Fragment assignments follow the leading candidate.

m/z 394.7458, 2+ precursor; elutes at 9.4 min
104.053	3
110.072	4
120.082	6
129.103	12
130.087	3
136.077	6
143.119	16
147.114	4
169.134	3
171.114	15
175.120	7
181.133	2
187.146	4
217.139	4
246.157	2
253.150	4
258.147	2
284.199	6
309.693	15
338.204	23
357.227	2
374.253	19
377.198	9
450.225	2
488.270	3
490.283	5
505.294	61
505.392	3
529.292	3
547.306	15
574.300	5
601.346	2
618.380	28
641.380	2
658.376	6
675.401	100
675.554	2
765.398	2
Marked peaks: [(147.114, "y1"), (374.253, "y3"), (505.294, "y4"), (253.150, "y4++"), (618.380, "y5"), (309.693, "y5++"), (675.401, "y6"), (338.204, "y6++"), (171.114, "b2"), (284.199, "b3"), (129.103, "y1-H2O"), (130.087, "y1-NH3"), (357.227, "y3-NH3"), (488.270, "y4-NH3"), (658.376, "y6-NH3"), (143.119, "a2"), (104.053, "immonium M")]
Plausible peptides: {"LGLMARK": "very high, 98%"}
PTMs: none
Elemental formula: C34H65N11O8S
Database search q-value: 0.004
From protein: L-serine deaminase (DEACI_0847, A0A8S0WQN3)
Residues: 28-34
Measured neutral mass: 787.477 Da
Order taken from the database: A5-R6

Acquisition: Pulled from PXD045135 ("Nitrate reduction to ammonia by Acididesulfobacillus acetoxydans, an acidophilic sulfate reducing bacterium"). The specimen is from Acididesulfobacillus acetoxydans. Sample conditions: strain: DSM 29876; material: cells; medium: anoxic basal medium with glycerol and yeast extract; time: mid-exponential phase; treatment: sulfate as electron acceptor (20 mM sulfate). The protease used was trypsin. Fragment spectra were generated by HCD and measured on Orbitrap Exploris 480.